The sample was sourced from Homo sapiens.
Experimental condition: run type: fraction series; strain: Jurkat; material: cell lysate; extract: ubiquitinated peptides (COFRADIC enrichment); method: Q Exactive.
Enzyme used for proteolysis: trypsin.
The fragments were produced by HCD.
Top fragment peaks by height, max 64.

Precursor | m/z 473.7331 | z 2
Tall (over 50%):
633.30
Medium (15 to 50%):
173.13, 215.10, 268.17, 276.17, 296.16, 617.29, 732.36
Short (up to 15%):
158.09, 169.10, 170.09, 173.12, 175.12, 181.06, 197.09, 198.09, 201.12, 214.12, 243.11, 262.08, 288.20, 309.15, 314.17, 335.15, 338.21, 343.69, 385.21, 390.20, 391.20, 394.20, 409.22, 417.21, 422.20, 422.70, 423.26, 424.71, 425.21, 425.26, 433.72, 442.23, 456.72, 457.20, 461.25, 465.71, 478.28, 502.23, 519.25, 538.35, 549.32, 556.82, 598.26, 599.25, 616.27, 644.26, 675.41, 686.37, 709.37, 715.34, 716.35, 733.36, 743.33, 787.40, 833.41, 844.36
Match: [Acetyl]-ATVNQDTR (prob. 0.99)
Mods: acetylation on the N-terminus
Explained intensity: 57%
Cleavages seen: 7 of 7
Protein match: Aspartate--tRNA ligase, cytoplasmic (DARS1, P14868)
Position in protein: 172-179
Protein's organism: Homo sapiens
Neutral mass: 945.452 Da
Order not fixed by the main ion series: none
Marked peaks: 633.30 [y5] | 276.17 [y2] | 173.13 [TV-CO internal] | 296.16 [b3-H2O] | 732.36 [y6] | 215.10 [b2] | 616.27 [y5-NH3] | 175.12 [y1] | 519.25 [y4] | 197.09 [b2-H2O] | 391.20 [y3] | 833.41 [y7] | 201.12 [TV internal] | 417.21 [y7++] | 314.17 [b3] | 715.34 [y6-NH3] | 158.09 [y1-NH3] | 457.20 [VNQD internal] | 214.12 [VN internal] | 502.23 [y4-NH3] | 243.11 [NQ internal]